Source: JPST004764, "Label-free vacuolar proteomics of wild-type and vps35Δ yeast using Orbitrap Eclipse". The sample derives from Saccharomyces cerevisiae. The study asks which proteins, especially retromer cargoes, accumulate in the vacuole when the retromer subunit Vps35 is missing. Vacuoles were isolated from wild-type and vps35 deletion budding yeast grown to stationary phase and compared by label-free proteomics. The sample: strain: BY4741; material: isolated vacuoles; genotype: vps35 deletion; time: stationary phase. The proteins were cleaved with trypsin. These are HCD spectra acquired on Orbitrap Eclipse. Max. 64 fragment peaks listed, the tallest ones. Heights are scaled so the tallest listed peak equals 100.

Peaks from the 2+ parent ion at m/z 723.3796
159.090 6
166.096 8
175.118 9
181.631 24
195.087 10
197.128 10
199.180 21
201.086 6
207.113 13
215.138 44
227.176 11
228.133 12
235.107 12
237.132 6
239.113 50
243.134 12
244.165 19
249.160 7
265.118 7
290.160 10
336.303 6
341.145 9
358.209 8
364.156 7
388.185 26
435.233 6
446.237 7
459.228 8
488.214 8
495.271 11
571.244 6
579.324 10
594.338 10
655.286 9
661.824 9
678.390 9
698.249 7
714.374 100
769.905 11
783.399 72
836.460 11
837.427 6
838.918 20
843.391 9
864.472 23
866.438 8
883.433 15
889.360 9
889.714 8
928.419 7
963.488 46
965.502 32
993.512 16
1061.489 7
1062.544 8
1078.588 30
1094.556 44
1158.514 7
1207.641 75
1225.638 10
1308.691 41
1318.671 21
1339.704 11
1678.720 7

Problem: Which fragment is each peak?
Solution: 175.118 [y_1]; 579.324 [y_5]; 678.390 [y_6]; 864.472 [y_7]; 993.512 [y_8]; 1094.556 [y_9]; 1207.641 [y_10]; 1308.691 [y_11]; 239.113 [b_2]; 435.233 [b_4-H2O]; 714.374 [precursor-H2O²⁺]; 159.090 [immonium W]

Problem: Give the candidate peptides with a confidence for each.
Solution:
1. HTLTEWVSIGFR [0.99]

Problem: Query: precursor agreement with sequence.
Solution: The calculated m/z equals 723.3804; accordingly, the error equals -1.1 ppm.